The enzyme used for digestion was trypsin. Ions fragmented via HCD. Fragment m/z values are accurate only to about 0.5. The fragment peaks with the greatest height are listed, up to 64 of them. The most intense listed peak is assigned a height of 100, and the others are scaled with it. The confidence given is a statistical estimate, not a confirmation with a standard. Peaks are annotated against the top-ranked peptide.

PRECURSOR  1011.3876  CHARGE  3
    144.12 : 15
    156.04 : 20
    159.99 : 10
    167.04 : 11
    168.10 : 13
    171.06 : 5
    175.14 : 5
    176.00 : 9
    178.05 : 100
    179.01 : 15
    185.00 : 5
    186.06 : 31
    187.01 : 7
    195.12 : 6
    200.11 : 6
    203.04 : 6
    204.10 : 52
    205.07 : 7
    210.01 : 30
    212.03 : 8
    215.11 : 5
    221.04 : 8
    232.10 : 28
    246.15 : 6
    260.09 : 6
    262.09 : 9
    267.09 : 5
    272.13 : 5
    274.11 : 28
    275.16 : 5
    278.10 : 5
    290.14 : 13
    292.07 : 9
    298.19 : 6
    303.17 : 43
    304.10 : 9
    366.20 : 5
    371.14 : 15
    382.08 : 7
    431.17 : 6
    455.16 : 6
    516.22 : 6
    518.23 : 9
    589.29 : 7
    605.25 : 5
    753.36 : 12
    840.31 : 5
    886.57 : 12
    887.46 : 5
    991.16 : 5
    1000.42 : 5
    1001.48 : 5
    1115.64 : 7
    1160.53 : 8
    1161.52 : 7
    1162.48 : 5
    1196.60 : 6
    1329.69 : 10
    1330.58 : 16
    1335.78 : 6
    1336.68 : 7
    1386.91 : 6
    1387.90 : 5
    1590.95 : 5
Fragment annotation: 156.04 is y1+ | 371.14 is y3+ | 186.06 is y3++ | 518.23 is y4+ | 589.29 is y5+ | 886.57 is y8+ | 1001.48 is y9+ | 1329.69 is y12+ | 232.10 is b2+ | 303.17 is b3+ | 431.17 is b5+ | 267.09 is y2-NH3+ | 204.10 is a2+ | 887.46 is y8+ isotope
Putative peptide: C(cam)AAAGIC(cam)C(cam)SPDGC(cam)HADPAC(cam)DPEAAFSQH
Confidence: 0.90
PTMs: carbamidomethylation on C1, carbamidomethylation on C7, carbamidomethylation on C8, carbamidomethylation on C13 and carbamidomethylation on C19
Chemical formula: C120H178N38O45S5
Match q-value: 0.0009
Neutral mass: 3031.141 Da